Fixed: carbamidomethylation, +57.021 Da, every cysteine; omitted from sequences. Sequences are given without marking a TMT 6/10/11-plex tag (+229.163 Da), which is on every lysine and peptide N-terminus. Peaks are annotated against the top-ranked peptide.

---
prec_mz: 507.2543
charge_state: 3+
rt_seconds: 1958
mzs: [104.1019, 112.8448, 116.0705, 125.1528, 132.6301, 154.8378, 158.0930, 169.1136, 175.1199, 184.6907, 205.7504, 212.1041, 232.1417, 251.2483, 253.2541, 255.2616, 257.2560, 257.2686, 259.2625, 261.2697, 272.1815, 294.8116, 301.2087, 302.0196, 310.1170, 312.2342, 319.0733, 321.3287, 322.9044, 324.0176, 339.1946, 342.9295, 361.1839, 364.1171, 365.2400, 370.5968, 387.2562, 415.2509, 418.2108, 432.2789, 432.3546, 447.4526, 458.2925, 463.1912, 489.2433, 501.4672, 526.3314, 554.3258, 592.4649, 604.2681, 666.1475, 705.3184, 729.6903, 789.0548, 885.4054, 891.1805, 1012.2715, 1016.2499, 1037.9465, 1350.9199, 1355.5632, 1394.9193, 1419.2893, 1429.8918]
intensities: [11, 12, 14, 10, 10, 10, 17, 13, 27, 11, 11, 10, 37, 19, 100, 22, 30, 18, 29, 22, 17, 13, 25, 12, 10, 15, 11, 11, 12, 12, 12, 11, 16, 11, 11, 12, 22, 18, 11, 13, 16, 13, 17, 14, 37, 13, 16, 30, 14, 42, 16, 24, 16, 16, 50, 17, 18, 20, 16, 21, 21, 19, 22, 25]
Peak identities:
ion	m/z
y1-17	158.09
y1	175.12
y2	232.14
b1	301.21
y3	361.18
internal M[Oxidation]TD	364.12
a2	387.26
b2	415.25
y4	489.24
b3-17	554.33
y5	604.27
y6	705.32
y8-64	885.41
Candidate sequences:
* ANRPM[Oxidation]TDQEGR: confident
Formula: C57[13C]4H103N20[15N]O22S | Precursor mass error: -0.1 ppm | Cleavages seen: 8 of 10

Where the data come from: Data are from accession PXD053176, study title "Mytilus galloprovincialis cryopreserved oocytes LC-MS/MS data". Source species: Mytilus galloprovincialis. Conditions of this sample: material: oocytes; multiplexed conditions: seawater control, DMSO 1.5 M, ethylene glycol 1.5 M, each cryoprotectant with flash freezing or monitored slow freezing; fraction: 2. The digestion used trypsin. MS instrument: LTQ Orbitrap Elite.